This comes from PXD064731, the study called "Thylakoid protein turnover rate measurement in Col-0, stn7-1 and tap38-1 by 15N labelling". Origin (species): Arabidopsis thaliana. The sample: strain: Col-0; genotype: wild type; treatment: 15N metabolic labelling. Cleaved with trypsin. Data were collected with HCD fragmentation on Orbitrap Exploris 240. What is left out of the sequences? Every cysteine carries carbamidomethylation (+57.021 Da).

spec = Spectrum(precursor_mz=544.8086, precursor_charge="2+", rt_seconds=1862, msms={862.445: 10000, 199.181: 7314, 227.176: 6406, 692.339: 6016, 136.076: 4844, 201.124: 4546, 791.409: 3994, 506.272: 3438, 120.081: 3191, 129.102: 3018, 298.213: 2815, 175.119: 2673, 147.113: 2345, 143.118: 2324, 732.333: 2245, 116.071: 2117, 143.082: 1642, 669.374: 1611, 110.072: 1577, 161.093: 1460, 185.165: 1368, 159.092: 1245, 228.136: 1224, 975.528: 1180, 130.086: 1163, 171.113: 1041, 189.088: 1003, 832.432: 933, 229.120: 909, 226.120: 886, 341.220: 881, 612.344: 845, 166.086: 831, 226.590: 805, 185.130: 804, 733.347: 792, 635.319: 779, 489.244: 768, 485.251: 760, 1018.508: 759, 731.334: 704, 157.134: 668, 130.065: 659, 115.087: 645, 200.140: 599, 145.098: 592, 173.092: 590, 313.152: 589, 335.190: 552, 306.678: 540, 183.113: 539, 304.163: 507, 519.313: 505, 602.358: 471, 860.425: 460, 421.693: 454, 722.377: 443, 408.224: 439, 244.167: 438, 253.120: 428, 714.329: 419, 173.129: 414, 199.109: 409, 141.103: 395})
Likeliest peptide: ILAVGEPAYR, 0.99
Chemical formula: C50H81N13O14
Mass error: +0.0 ppm
Bonds covered: 7 of 9
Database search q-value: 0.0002
Neutral mass: 1087.603 Da
Order taken from the database: P7-Y9
Fragment ions: 175.119 is y1; 506.272 is y4; 635.319 is y5; 692.339 is y6; 791.409 is y7; 862.445 is y8; 975.528 is y9; 227.176 is b2; 298.213 is b3; 489.244 is y4-NH3; 199.181 is a2; 143.118 is internal-AV-CO; 157.134 is internal-LA-CO; 171.113 is internal-AV; 185.130 is internal-LA; 228.136 is internal-AVG; 341.220 is internal-LAVG; 136.076 is imm(Y)